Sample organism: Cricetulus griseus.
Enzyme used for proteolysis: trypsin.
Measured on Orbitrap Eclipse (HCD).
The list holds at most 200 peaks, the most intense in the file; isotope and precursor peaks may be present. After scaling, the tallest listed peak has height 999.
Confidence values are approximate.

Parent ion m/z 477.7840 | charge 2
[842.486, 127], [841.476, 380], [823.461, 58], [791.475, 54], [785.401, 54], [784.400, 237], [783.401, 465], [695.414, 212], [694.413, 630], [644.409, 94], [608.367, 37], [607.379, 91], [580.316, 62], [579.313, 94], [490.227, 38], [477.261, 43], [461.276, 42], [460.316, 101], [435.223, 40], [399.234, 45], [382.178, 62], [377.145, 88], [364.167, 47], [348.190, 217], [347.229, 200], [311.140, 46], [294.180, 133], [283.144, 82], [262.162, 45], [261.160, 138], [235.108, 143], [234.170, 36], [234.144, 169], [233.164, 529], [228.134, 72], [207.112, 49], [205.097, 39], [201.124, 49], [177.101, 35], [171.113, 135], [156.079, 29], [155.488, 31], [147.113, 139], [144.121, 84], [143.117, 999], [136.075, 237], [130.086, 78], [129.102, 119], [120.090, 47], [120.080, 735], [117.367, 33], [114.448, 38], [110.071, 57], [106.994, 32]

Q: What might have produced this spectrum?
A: IFSFLLSK [0.99]

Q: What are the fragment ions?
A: 120.08 F immonium, 694.41 y6, 233.16 a2, 841.48 y7, 348.19 b3, 695.41 y6 isotope, 347.23 y3, 234.14 y2, 235.11 int(FS), 147.11 y1, 261.16 b2, 842.49 y7 isotope, 129.10 y1-H2O, 460.32 y4, 607.38 y5, 130.09 y1-NH3, 382.18 int(FSF), 823.46 y7-H2O, 207.11 int(FS-CO), 201.12 int(LS), 364.17 int(FSF-H2O), 262.16 b2 isotope, 461.28 int(SFLL), 234.17 a2 isotope

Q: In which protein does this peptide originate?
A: Exportin-5 (Xpo5, G3HYU7), residues 189 to 196 (other genes whose proteins hold it: 1).

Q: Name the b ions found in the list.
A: b2 and b3.